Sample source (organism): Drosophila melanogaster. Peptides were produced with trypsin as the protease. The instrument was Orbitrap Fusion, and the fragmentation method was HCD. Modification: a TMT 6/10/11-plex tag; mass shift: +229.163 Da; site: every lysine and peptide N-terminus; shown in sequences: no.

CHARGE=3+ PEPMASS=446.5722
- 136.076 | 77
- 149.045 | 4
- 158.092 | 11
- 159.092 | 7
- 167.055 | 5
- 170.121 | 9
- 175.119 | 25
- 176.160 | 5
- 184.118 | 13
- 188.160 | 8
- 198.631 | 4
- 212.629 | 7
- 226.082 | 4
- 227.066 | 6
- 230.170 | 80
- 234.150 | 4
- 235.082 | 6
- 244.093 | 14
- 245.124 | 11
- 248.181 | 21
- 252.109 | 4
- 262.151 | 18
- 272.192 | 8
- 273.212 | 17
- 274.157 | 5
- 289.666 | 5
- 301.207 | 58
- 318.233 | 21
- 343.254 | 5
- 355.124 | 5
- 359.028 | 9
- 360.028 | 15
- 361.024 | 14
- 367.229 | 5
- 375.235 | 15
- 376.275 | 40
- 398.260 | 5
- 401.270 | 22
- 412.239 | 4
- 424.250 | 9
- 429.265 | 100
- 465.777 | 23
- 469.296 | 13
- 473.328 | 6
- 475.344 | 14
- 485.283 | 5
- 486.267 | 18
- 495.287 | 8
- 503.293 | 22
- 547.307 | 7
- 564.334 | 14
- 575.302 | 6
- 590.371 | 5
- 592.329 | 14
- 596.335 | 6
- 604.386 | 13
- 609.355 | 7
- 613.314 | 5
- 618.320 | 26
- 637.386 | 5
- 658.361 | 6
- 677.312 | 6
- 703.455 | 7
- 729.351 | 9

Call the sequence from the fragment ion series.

For precursor m/z 446.5722 and charge 3+: neutral mass 1336.695 Da.

The y-ion series, read from the C-terminus, with a start of 19.018 (water plus a proton):
y1 175.119: +156.101 = R
y2 262.151: +87.032 = S
y3 375.235: +113.084 = L/I
y4 503.293: +128.058 = Q
y5 618.320: +115.027 = D
Gap from the last y ion to MH+: 719.38 = a gap (residues unknown)

Beginning at a proton (1.007), read the b ions from the N-terminus:
b1 301.207: +300.200 = A with the terminal +229.16
b2 429.265: +128.058 = Q
b3 592.329: +163.064 = Y

Given the precursor mass, the b ion at 592.329 and the y ion at 618.320 break bonds that are 128.06 apart: Q

Spectrum assigned to AQYQDQLSR (calc. 1336.694 Da). These steps cannot tell L from I.

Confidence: almost certain
Interpreted peaks: 136.076 immonium Y, 158.092 y1-NH3+, 175.119 y1+, 230.170 cleaved tag, 244.093 int. QD, 245.124 y2-NH3+, 262.151 y2+, 273.212 a1+, 301.207 b1+, 375.235 y3+, 401.270 a2+, 412.239 b2-NH3+, 429.265 b2+, 485.283 y4-H2O+, 486.267 y4-NH3+, 503.293 y4+, 564.334 a3+, 575.302 b3-NH3+, 592.329 b3+, 618.320 y5+, 729.351 y6-NH3+